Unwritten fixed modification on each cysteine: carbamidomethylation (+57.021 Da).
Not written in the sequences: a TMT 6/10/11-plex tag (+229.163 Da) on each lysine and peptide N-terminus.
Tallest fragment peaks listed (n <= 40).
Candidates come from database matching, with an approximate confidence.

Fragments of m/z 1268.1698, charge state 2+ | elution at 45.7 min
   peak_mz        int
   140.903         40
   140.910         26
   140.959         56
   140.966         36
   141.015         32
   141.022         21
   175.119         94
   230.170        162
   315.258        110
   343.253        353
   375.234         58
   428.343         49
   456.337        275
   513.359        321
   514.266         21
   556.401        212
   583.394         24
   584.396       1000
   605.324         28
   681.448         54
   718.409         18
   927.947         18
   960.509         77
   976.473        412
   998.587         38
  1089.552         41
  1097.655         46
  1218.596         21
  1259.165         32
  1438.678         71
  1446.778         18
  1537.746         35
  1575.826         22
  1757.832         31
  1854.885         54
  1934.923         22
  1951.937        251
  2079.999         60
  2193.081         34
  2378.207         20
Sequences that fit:
1. LIGAPPGYVGYEEGGQLTETVR (confident, 99%)
Mods: only the fixed ones | Chemical formula: C111[13C]4H180N27[15N]O36 | Theoretical neutral mass: 2534.3220 Da | Precursor mass error: +1.2 ppm | Intensity explained: 94% | Observed mass: 2534.325 Da | Order not fixed by the main ion series: G7-Y8, G10-Y11, G14-Q16, T18-E19, T20-V21
Identified fragments:
m/z 175.119: y1
m/z 230.170: cleaved tag
m/z 315.258: a1
m/z 343.253: b1
m/z 375.234: y3
m/z 428.343: a2
m/z 456.337: b2
m/z 513.359: b3
m/z 514.266: int PPGYV
m/z 556.401: a4
m/z 584.396: b4
m/z 605.324: y5
m/z 681.448: b5
m/z 718.409: y6
m/z 927.947: y17^2
m/z 960.509: y9
m/z 976.473: y18^2
m/z 998.587: b8
m/z 1089.552: y10
m/z 1097.655: b9
m/z 1218.596: y11
m/z 1259.165: parent-18^2
m/z 1438.678: y13
m/z 1446.778: b12
m/z 1537.746: y14
m/z 1575.826: b13
m/z 1757.832: y16
m/z 1854.885: y17
m/z 1934.923: y18-17
m/z 1951.937: y18
m/z 2079.999: y20
m/z 2193.081: y21

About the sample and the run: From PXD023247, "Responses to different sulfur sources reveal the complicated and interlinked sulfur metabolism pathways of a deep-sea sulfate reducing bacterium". Sample origin: Oceanidesulfovibrio marinus. Sample conditions: run type: fraction series; strain: CS1; material: cells. Protein cleavage by trypsin. Spectra were acquired by HCD fragmentation; the instrument was Q Exactive Plus.